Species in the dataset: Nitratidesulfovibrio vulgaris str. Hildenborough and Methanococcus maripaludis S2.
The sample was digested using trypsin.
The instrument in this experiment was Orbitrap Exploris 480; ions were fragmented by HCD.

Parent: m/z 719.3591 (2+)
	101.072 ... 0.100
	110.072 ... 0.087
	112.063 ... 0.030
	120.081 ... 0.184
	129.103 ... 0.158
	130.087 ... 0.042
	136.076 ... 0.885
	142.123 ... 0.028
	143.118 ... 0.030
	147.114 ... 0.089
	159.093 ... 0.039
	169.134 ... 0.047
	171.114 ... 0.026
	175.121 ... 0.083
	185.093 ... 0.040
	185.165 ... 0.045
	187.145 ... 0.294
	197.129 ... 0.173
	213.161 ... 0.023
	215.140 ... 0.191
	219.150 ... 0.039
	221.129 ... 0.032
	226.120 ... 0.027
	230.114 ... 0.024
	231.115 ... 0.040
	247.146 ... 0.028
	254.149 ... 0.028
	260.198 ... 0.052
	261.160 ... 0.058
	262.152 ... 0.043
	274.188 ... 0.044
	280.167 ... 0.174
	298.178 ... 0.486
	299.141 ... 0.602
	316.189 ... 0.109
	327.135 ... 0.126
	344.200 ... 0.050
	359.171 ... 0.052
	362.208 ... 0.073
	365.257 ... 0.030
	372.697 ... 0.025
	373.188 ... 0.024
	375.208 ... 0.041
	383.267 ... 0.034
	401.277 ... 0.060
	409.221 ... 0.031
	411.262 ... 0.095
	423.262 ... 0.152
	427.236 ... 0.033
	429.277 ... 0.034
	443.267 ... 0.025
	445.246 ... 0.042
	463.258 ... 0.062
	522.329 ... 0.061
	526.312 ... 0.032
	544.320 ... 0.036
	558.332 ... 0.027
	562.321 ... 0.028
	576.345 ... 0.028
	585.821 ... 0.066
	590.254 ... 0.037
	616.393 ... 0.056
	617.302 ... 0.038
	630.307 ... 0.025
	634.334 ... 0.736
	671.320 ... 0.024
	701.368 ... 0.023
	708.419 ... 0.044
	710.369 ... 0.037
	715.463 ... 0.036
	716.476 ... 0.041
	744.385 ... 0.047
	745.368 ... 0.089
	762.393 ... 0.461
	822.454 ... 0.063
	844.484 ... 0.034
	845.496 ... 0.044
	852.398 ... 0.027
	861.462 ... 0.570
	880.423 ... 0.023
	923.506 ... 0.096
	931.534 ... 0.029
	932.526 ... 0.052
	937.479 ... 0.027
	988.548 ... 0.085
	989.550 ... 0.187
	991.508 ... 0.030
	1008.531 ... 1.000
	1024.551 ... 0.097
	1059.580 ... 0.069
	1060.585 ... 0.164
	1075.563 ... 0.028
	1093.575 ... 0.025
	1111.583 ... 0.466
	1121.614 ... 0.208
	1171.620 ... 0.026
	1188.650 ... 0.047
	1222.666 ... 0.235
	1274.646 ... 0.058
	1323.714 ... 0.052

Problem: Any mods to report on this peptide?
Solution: No, there is none to report.

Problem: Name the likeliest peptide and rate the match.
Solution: YYSTTNWVYLK, probability 0.99

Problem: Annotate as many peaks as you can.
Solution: 129.103 (y1-H2O) | 130.087 (y1-NH3) | 136.076 (Imm-Y) | 147.114 (y1) | 159.093 (Imm-W) | 260.198 (y2) | 299.141 (a2) | 327.135 (b2) | 423.262 (y3) | 522.329 (y4) | 822.454 (y6) | 923.506 (y7) | 1024.551 (y8) | 1093.575 (y9-H2O) | 1111.583 (y9) | 1274.646 (y10)
Apparently also in the isolation window: ITTIFVQPQFSR (2+), giving 175.121 (y1) | 215.140 (b2) | 262.152 (y2) | 316.189 (b3) | 409.221 (y3) | 576.345 (b5) | 634.334 (y5) | 762.393 (y6) | 861.462 (y7) | 1008.531 (y8) | 1121.614 (y9) | 1222.666 (y10) | 1323.714 (y11)